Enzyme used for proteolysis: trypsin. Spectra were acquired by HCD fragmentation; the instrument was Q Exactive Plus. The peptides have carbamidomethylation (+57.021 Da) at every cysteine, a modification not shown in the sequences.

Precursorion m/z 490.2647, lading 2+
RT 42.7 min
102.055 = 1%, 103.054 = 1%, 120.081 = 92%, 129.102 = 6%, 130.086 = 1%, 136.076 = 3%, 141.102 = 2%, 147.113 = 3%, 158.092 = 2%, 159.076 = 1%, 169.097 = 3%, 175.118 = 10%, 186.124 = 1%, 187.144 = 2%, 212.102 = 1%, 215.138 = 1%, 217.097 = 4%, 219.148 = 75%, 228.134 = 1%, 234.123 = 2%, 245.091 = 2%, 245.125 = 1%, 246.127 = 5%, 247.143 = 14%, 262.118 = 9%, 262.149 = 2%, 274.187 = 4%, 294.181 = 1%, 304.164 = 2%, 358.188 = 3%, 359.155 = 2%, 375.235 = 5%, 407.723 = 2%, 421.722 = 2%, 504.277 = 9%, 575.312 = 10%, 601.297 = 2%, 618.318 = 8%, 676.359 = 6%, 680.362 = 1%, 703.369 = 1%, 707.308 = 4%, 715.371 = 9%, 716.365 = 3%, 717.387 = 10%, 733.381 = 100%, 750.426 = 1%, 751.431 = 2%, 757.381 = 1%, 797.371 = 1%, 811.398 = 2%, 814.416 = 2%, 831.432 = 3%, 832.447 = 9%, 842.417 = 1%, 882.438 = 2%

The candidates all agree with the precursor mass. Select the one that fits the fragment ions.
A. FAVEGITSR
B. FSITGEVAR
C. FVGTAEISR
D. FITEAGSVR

FVGTAEISR, choice C.

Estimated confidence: 99%
Peak labels:
102.055 → immonium E
120.081 → immonium F
158.092 → y1-NH3
159.076 → internal GT
175.118 → y1
219.148 → a2
245.125 → y2-NH3
247.143 → b2
262.149 → y2
304.164 → b3
358.188 → y7-H2O++
359.155 → internal GTAE
375.235 → y3
407.723 → y8-H2O++
504.277 → y4
575.312 → y5
676.359 → y6
715.371 → y7-H2O
733.381 → y7
832.447 → y8